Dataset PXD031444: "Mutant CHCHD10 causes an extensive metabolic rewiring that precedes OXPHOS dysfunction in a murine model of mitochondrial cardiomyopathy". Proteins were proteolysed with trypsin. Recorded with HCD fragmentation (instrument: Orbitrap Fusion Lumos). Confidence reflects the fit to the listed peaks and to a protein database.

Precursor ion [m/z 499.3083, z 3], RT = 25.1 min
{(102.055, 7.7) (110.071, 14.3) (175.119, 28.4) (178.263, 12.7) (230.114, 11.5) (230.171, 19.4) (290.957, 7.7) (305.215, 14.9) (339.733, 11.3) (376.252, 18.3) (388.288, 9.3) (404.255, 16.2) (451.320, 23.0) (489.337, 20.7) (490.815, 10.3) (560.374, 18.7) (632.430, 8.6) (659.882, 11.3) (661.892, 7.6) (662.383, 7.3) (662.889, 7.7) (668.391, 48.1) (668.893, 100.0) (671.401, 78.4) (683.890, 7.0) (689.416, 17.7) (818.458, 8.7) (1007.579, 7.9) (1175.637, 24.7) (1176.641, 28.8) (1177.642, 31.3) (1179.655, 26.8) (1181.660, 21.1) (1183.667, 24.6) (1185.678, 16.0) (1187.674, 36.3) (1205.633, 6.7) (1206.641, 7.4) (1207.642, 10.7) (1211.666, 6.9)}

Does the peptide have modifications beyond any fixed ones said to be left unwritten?
Yes, it has a TMTpro tag on the N-terminus and a TMTpro tag on K7.

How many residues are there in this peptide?
A total of 8 residues.

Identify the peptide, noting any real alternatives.
(tmtpro)-ALAEEAK(tmtpro)R
ID confidence: very high, 99%

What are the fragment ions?
102.055 (Imm-E); 175.119 (y1); 305.215 (whole tag); 339.733 (y3^2+); 376.252 (b1); 404.255 (y4^2+); 489.337 (b2); 560.374 (b3); 671.401 (b4-H2O); 689.416 (b4); 818.458 (b5); 1007.579 (y6)

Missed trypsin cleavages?
The number of missed sites is 1: after K7.

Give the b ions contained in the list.
b1, b2, b3, b4 and b5.

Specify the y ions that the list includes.
y1, y3, y4 and y6.

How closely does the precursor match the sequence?
We calculate m/z 499.3078, so the error is +1.0 ppm.